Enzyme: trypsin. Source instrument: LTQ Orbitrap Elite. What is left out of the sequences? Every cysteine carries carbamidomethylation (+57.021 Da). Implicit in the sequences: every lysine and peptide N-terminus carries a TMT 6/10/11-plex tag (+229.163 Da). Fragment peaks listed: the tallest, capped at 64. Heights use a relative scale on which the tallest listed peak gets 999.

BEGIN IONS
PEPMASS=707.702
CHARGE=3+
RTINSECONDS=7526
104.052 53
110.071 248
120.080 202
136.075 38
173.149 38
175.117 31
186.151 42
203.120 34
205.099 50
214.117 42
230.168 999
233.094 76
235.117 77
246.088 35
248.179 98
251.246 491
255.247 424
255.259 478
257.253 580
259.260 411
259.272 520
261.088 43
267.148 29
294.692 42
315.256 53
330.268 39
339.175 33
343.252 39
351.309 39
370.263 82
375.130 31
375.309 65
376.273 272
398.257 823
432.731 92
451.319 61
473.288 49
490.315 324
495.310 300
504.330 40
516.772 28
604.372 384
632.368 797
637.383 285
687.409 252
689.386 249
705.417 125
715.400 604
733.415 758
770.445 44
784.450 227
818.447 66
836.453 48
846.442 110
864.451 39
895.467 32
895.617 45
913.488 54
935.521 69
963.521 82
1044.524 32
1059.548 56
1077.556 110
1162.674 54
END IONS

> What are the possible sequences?
PAPHTMVNMEFFNK
Reliability: confident, 99%

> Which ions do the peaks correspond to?
104.052 (imm. M) | 110.071 (imm. H) | 120.080 (imm. F) | 205.099 (internal-TM-CO) | 214.117 (internal-VN) | 230.168 (cleaved tag) | 233.094 (internal-TM) | 235.117 (internal-PH) | 246.088 (internal-NM) | 261.088 (internal-ME) | 370.263 (a(2)) | 375.130 (internal-NME) | 376.273 (y(1)) | 398.257 (b(2)) | 432.731 (b(6)++) | 473.288 (y(2)-NH3) | 490.315 (y(2)) | 495.310 (b(3)) | 604.372 (a(4)) | 632.368 (b(4)) | 637.383 (y(3)) | 705.417 (a(5)) | 715.400 (b(5)-H2O) | 733.415 (b(5)) | 784.450 (y(4)) | 836.453 (a(6)) | 846.442 (b(6)-H2O) | 864.451 (b(6)) | 913.488 (y(5)) | 935.521 (a(7)) | 963.521 (b(7)) | 1044.524 (y(6)) | 1059.548 (b(8)-H2O) | 1077.556 (b(8))

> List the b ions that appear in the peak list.
b2, b3, b4, b5, b6, b7 and b8.

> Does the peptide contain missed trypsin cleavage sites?
No, none.